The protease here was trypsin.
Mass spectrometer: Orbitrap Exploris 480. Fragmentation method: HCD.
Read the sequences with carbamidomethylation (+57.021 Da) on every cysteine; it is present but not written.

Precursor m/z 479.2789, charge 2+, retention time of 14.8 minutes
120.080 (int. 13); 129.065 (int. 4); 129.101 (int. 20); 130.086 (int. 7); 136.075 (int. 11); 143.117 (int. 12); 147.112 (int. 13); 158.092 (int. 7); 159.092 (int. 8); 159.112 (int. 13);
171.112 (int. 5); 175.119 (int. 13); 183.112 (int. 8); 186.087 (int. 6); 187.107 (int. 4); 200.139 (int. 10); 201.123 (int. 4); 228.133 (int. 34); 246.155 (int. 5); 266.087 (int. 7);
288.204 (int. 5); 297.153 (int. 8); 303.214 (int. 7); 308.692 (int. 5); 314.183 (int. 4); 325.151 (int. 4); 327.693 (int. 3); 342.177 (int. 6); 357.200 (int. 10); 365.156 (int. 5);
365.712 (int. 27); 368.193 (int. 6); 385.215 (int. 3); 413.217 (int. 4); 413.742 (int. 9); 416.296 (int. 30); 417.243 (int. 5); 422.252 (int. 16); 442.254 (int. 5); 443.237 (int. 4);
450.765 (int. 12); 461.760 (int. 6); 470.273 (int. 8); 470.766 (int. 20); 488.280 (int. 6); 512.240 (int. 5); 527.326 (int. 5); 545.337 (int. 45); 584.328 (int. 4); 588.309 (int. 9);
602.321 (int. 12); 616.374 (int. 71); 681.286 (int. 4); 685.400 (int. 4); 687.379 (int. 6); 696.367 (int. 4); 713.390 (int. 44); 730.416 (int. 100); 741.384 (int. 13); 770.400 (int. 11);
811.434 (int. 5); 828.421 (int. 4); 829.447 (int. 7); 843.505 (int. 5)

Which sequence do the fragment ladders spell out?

The precursor has m/z 479.2789 and charge 2+, which gives a neutral mass of 956.543 Da.

The y series goes from the C-terminus, and its starting value is water plus a proton (19.018):
y1 147.112: +128.094 = K
y2 303.214: +156.102 = R
y3 416.296: +113.082 = L/I
y4 545.337: +129.041 = E
y5 616.374: +71.037 = A
y6 730.416: +114.042 = N
y7 843.505: +113.089 = L/I
Last y ion to MH+: 114.05 = tentatively N, or G + G

b series, reading in from the N-terminus, initial value a proton (1.007):
b? 228.133: +227.126 = a mass that would fit A + R, or L/I + N, or Q + V
b? 342.177: +114.044 = N
b? 413.217: +71.040 = A
b? 811.434: +398.217 = a gap (residues unknown)
Step from the final b ion to the whole peptide (MH+ - H2O): 128.11 = K

From these steps alone: [114.05]LNAELRK. Any L could be I.

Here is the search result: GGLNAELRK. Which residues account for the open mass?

GG accounts for the 114.05 gap (calc. 114.043).
Total: 956.540 Da calculated, 956.543 Da from the precursor.

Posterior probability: 0.99
Assigned peaks:
  730.416 y6
  616.374 y5
  545.337 y4
  713.390 y6-NH3
  228.133 b3
  416.296 y3
  365.712 y6++
  129.101 y1-H2O
  470.766 prec-NH3++
  422.252 y7++
  147.112 y1
  450.765 y8++
  143.117 int GL-CO
  357.200 y6-NH3++
  200.139 a3
  413.742 y7-NH3++
  470.273 prec-H2O++
  130.086 y1-NH3
  303.214 y2
  158.092 int NA-CO
  186.087 int NA
  342.177 b4
  527.326 y4-H2O
  843.505 y7
  308.692 y5++
  171.112 int GL
  811.434 b8
  442.254 y8-NH3++
  325.151 b4-NH3
  413.217 b5
  314.183 a4
  385.215 a5